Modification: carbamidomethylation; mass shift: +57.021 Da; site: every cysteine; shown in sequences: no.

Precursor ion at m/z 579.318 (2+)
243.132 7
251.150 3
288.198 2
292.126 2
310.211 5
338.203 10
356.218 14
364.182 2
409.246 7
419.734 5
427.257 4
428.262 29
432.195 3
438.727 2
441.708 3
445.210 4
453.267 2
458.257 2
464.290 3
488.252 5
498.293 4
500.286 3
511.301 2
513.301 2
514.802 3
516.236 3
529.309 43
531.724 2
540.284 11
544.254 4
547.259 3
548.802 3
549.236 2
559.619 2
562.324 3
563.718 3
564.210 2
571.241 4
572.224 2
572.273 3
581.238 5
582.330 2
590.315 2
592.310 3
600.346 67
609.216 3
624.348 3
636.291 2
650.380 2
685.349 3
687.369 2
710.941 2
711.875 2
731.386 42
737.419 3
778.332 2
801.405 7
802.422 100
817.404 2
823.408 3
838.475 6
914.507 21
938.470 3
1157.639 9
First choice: ELIAMATPGVR 0.99
Molecular formula: C50H88N14O15S
Calculated mass: 1156.6274 Da
Share of listed intensity explained: 68%
Cleavages seen: 7 of 10
Source protein: Capsular polysaccharide biosynthesis protein (CCNA_01924, A0A0H3C935)
Protein's organism: Caulobacter vibrioides
Measured neutral mass: 1156.621 Da
Explained peaks: {"b2+": 243.132, "b3-H2O+": 338.203, "b3+": 356.218, "b4-H2O+": 409.246, "b4+": 427.257, "y4+": 428.262, "y9++": 458.257, "y5-H2O+": 511.301, "y10++": 514.802, "y5+": 529.309, "b5-H2O+": 540.284, "y6-H2O+": 582.330, "y6+": 600.346, "y7+": 731.386, "y8+": 802.422, "p+": 1157.639}

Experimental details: Organism of origin: Caulobacter vibrioides NA1000. Sample details: strain: NA1000; medium: PYE. Enzyme used for proteolysis: trypsin. Instrument = timsTOF Pro.